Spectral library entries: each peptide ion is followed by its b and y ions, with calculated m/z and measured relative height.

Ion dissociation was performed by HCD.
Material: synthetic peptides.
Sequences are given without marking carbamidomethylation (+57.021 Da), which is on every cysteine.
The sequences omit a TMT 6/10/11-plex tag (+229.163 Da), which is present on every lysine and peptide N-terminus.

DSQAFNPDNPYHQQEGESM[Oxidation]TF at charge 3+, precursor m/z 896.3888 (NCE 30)
(166.0863 0.25) = y1
(267.1339 0.44) = y2
(345.1971 0.23) = b1
(414.1693 0.05) = y3
(560.2878 0.26) = b3
(631.3249 0.64) = b4
(778.3933 0.55) = b5
(808.3705 0.15) = b12^2
(872.3998 0.25) = b13^2
(892.4362 1.00) = b6
(936.4291 0.39) = b14^2
(989.4890 0.23) = b7
(1000.9504 0.39) = b15^2
(1029.4612 0.19) = b16^2
(1093.9824 0.72) = b17^2
(1104.5159 0.32) = b8
(1137.4985 0.23) = b18^2
(1211.0162 0.11) = b19^2
(1218.5588 0.27) = b9
(1478.6749 0.08) = b11

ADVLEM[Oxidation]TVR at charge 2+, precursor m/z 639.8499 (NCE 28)
(175.1190 1.00) = y1
(274.1874 0.06) = y2
(301.2073 0.33) = b1
(375.2350 0.04) = y3
(416.2343 0.48) = b2
(515.3027 0.14) = b3
(522.2704 0.11) = y4
(628.3867 0.27) = b4
(757.4293 0.32) = b5
(764.3971 0.04) = y6
(863.4655 0.12) = y7
(904.4647 0.03) = b6
(978.4924 0.15) = y8
(1005.5124 0.05) = b7
(1104.5808 0.27) = b8

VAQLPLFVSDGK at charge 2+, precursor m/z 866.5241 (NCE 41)
(329.2386 0.36) = b1
(376.2757 0.10) = y1
(400.2757 0.45) = b2
(433.2972 0.62) = y2
(528.3343 1.00) = b3
(548.3242 0.09) = y3
(635.3562 0.22) = y4
(641.4184 0.32) = b4
(734.4246 0.12) = y5
(738.4711 0.03) = b5
(851.5552 0.07) = b6
(881.4930 0.10) = y6
(994.5771 0.03) = y7
(998.6236 0.04) = b7
(1091.6299 0.24) = y8
(1097.6920 0.01) = b8
(1204.7139 0.03) = y9
(1299.7510 0.01) = b10
(1403.8096 0.02) = y11

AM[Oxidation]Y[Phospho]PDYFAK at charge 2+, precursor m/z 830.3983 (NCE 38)
(301.2073 1.00) = b1
(376.2757 0.92) = y1
(447.3128 0.71) = y2
(448.2427 0.24) = b2
(485.2658 0.04) = y6^2
(594.3813 0.40) = y3
(691.2724 0.09) = b3
(757.4446 0.81) = y4
(872.4716 0.08) = y5
(903.3521 0.11) = b5
(969.5243 0.59) = y6
(1066.4154 0.03) = b6
(1212.5540 0.07) = y7
(1284.5210 0.02) = b8

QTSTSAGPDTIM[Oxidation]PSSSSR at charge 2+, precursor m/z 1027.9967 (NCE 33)
(175.1190 0.17) = y1
(358.2288 1.00) = b1
(459.2765 0.50) = b2
(546.3085 0.33) = b3
(620.2998 0.83) = y6
(647.3562 0.33) = b4
(734.3882 0.50) = b5
(805.4253 0.67) = b6
(862.4468 0.50) = b7
(981.4670 0.83) = y9
(1074.5265 1.00) = b9
(1250.5681 0.17) = y12
(1288.6582 0.33) = b11
(1435.6936 0.17) = b12

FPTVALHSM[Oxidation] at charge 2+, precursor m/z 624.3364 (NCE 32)
(166.0532 0.03) = y1
(253.0853 0.14) = y2
(377.2386 0.24) = b1
(390.1442 0.23) = y3
(498.2974 0.24) = b7^2
(503.2282 0.04) = y4
(541.8134 0.25) = b8^2
(575.3391 0.07) = b3
(674.4075 0.21) = b4
(745.4446 0.74) = b5
(858.5287 1.00) = b6
(871.4342 0.08) = y8
(995.5876 0.05) = b7

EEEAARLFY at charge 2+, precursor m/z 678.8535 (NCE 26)
(182.0812 0.06) = y1
(329.1496 0.23) = y2
(359.2128 0.21) = b1
(458.2403 0.66) = b6^2
(488.2554 0.25) = b2
(514.7823 0.22) = b7^2
(588.3165 1.00) = b8^2
(617.2980 0.39) = b3
(669.3719 0.10) = y5
(688.3351 0.31) = b4
(740.4090 0.43) = y6
(759.3722 0.17) = b5
(869.4516 0.30) = y7
(998.4942 0.41) = y8

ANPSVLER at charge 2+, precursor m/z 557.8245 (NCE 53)
(175.1190 0.82) = y1
(301.2073 0.43) = b1
(304.1616 0.07) = y2
(415.2502 1.00) = b2
(417.2456 0.06) = y3
(512.3030 0.12) = b3
(516.3140 0.04) = y4
(599.3350 0.38) = b4
(603.3461 0.03) = y5
(698.4034 0.04) = b5
(700.3988 0.06) = y6
(814.4418 0.01) = y7

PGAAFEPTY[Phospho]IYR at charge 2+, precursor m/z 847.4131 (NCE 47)
(175.1190 1.00) = y1
(327.2230 0.02) = b1
(338.1823 0.29) = y2
(384.2444 0.46) = b2
(451.2664 0.10) = y3
(455.2816 0.67) = b3
(526.3187 0.82) = b4
(673.3871 0.44) = b5
(694.2960 0.04) = y4
(802.4297 0.54) = b6
(892.3964 0.23) = y6
(899.4824 0.03) = b7
(1000.5301 0.05) = b8
(1168.5074 0.02) = y8